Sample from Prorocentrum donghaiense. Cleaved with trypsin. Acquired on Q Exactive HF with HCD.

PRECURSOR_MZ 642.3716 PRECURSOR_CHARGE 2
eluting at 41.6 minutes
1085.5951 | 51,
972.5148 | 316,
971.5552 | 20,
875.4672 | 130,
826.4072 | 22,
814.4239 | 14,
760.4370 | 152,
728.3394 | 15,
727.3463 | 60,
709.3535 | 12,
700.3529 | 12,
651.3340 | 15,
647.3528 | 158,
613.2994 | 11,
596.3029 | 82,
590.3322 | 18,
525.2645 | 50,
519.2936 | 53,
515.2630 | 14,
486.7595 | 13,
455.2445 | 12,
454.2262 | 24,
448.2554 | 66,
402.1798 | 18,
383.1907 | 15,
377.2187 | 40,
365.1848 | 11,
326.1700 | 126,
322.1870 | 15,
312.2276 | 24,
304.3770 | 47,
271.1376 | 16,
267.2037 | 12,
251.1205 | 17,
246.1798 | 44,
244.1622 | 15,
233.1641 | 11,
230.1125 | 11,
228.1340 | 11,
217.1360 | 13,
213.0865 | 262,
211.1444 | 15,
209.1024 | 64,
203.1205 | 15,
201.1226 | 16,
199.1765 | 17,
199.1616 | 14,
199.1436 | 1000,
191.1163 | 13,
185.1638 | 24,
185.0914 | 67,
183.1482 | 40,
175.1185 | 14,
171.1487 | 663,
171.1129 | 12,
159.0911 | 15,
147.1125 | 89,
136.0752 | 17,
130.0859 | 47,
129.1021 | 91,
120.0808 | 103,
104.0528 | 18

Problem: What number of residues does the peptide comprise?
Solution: Peptide length = 13 residues.

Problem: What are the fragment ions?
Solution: 104.0528 is M immonium, 129.1021 is y(1)-18, 130.0859 is y(1)-17, 147.1125 is y(1), 171.1129 is int(LG), 171.1487 is a(2), 183.1482 is int(LP-28), 185.0914 is int(PD-28), 199.1436 is b(2), 211.1444 is int(LP), 213.0865 is int(PD), 246.1798 is y(2), 271.1376 is int(GAAA), 312.2276 is b(3), 326.1700 is int(LPD), 377.2187 is y(3), 383.1907 is int(PDLG), 448.2554 is y(4), 454.2262 is int(PDLGA), 486.7595 is y(10)^2, 519.2936 is y(5), 525.2645 is int(PDLGAA), 590.3322 is y(6), 647.3528 is y(7), 760.4370 is y(8), 875.4672 is y(9), 972.5148 is y(10), 1085.5951 is y(11)

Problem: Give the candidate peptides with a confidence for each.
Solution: {"VVLPDLGAAAMVK": "confident"}

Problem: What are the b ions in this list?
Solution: b2 and b3.

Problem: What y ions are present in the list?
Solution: y1, y2, y3, y4, y5, y6, y7, y8, y9, y10 and y11.

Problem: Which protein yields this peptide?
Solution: Uncharacterized protein (PCOR1329_LOCUS15459, A0ABN9QZ98, Prorocentrum cordatum), residues 154 to 166.